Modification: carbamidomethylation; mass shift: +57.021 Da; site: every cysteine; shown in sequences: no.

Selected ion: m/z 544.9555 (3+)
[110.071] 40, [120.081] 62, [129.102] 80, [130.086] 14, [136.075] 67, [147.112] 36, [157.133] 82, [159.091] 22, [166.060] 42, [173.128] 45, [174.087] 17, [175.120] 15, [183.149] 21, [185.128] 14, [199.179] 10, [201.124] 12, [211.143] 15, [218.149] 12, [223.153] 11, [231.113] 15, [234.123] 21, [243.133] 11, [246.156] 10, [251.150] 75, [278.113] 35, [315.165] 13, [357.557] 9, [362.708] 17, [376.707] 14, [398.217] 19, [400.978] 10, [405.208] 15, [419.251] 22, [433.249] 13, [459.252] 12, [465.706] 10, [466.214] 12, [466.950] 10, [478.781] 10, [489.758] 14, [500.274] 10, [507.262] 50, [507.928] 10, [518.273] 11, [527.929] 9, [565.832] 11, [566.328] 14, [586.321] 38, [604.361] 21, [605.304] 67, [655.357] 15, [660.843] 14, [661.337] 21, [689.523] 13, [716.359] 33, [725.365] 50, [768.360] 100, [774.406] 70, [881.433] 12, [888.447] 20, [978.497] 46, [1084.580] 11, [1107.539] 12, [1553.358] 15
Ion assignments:
y1 +K 147.112
y2 +A 218.149
y4 +NW 518.273
y5 +S 605.304
y6 +Y 768.360
y8 +PL 978.497
y8++ 489.758
y9 +E 1107.539
y12+++ +HFK 507.262
b2 +LH 251.150
b3 +F 398.217
b5 +KE 655.357
b6++ +P 376.707
b7++ +L 433.249
y1-H2O 129.102
y1-NH3 130.086
y2-NH3 201.124
a2 223.153
immonium H 110.071
immonium F 120.081
immonium Y 136.075
immonium W 159.091
Putative IDs:
1) LHFKEPLYSNWAK | near certain
Theoretical neutral mass: 1631.8460 Da | Precursor mass error: -0.8 ppm | Protein: Kinesin-like protein KIF1B (KIF1B, O60333) | Protein positions: 1708-1720 | Order not shown by the fragments: N10-W11

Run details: Sample species: Homo sapiens. Note that fragmentation was by HCD.